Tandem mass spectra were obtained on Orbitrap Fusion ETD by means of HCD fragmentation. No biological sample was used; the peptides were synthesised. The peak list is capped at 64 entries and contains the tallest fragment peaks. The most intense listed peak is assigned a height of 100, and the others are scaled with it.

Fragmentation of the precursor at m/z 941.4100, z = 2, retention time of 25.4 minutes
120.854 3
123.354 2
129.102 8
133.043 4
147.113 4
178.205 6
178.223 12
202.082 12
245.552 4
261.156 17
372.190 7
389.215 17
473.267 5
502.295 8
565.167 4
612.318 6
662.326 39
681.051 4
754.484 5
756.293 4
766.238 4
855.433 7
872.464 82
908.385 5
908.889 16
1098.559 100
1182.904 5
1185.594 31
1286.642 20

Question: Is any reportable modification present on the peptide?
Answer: Yes, the peptide carries carbamidomethylation on C4, oxidation on M5 and carbamidomethylation on C12.

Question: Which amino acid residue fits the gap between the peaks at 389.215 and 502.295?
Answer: Here the gap is 113.080, a match for leucine or isoleucine (L/I) with its residue mass of 113.084.

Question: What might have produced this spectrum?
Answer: NSSC(cam)M(ox)TSPEPIC(cam)IQNK
Estimated confidence: 99%
Other contenders: none

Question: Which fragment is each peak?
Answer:
147.11  y1
261.16  y2
389.22  y3
502.30  y4
662.33  y5
872.46  y7
1098.56  y9
1185.59  y10
1286.64  y11
202.08  b2
129.10  y1-H2O
372.19  y3-NH3
855.43  y7-NH3
612.32  PIC(cam)IQ internal
133.04  Imm-C(cam)

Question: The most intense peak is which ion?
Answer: m/z 1098.559 is identified as y9, representing the last 9 residues (PEPICIQNK), charge 1+.

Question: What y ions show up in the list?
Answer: y1, y2, y3, y4, y5, y7, y9, y10 and y11.

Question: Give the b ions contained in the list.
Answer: b2.

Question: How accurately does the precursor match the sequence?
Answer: m/z calculated: 941.4106. Resulting error: -0.6 ppm.